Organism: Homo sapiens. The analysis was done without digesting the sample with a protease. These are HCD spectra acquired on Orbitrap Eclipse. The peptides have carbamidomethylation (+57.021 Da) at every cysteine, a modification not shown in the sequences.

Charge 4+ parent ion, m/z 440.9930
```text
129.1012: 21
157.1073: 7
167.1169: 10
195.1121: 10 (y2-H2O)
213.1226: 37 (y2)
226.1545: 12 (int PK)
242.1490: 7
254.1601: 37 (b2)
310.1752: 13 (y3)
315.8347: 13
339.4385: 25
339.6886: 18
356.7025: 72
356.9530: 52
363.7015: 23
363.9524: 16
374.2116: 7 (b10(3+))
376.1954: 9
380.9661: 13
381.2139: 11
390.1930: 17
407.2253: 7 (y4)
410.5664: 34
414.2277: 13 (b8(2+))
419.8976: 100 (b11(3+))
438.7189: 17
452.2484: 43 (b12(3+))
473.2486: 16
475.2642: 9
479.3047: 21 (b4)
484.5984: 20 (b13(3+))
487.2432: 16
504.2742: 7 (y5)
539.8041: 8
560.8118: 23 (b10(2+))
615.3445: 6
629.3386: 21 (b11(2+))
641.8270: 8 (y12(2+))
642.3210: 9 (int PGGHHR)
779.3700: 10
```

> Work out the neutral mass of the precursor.
The expression (m/z − 1.00728) × 4 evaluates to 1759.943 Da.

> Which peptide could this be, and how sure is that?
RPPKPGGHHRHPPPPP
Chance of being right: 0.99

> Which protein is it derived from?
Proline-rich protein 4 (PRR4, Q16378), residues 72 to 87.

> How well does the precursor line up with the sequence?
The calculated value is m/z 440.9947, and the resulting error is -3.8 ppm.

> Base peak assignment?
For m/z 419.8976, the assignment is b11(3+): the first 11 residues (RPPKPGGHHRH), charge 3+.